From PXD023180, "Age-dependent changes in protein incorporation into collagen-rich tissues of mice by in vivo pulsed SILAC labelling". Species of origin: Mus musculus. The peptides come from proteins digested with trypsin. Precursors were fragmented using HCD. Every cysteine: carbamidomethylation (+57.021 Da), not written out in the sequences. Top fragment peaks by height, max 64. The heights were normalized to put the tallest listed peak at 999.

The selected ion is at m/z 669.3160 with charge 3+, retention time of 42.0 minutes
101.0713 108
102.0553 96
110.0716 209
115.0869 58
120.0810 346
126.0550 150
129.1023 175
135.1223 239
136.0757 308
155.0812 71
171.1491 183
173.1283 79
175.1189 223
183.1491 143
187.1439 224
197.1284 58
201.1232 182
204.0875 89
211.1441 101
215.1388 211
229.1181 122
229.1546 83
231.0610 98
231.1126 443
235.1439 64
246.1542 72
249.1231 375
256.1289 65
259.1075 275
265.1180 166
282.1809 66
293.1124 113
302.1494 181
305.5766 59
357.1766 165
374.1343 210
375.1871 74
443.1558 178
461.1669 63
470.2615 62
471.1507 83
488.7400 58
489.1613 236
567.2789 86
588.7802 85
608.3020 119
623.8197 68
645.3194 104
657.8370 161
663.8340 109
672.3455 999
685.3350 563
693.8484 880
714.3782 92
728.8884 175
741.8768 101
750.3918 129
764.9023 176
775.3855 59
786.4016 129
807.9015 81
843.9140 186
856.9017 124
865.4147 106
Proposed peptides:
* EFDDLPLAEQR[Deamidated]EACRR 0.65
* EFDDLPLAEQREACR[Deamidated]R 0.30
Protein's organism: Mus musculus
Observed mass: 2004.926 Da
Peak assignments, assuming the first:
imm. Q	101.07
a1	102.06
imm. F	120.08
y1	175.12
a2	249.12
b2-H2O	259.11
int(PLA)	282.18
b3-H2O	374.13
y7 2+	488.74
b4-H2O	489.16
y9 2+	588.78
y10 2+	645.32
y11-NH3 2+	685.34
y11 2+	693.85
y12-NH3 2+	741.88
y12 2+	750.39
y13 2+	807.90
y14-NH3 2+	856.90
y14 2+	865.41